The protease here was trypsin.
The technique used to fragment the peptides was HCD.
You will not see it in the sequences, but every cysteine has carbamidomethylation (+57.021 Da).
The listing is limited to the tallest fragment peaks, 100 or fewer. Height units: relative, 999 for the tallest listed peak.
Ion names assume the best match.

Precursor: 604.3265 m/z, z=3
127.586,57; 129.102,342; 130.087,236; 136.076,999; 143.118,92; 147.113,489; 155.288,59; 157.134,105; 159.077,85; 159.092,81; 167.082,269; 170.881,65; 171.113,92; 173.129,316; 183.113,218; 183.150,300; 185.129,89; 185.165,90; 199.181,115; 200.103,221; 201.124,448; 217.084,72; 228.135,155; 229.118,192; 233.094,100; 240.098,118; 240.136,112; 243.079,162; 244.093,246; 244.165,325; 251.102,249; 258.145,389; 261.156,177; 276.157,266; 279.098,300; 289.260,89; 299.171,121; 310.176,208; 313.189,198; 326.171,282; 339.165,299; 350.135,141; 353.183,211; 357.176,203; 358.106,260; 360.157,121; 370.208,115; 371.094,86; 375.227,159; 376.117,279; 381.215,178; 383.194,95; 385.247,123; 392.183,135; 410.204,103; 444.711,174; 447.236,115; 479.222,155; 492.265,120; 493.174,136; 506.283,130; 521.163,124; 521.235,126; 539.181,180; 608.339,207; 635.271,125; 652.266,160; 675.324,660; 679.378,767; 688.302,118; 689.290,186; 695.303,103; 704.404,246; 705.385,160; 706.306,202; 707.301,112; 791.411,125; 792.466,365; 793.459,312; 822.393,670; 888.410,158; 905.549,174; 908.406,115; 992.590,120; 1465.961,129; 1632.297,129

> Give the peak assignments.
147.113 → y1
310.176 → y2
381.215 → y3
608.339 → y5
679.378 → y6
792.466 → y7
905.549 → y8
992.590 → y9
244.093 → b2
357.176 → b3
635.271 → b5
706.306 → b6
129.102 → y1-H2O
130.087 → y1-NH3
339.165 → b3-H2O
688.302 → b6-H2O
689.290 → b6-NH3
888.410 → b8-H2O
299.171 → internal AQV
313.189 → internal LAQ
350.135 → internal YDA
370.208 → internal AQVA
385.247 → internal AISL
392.183 → internal DIY
136.076 → imm(Y)

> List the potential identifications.
QDIYDAISLLAQVAYK (confidence 0.99)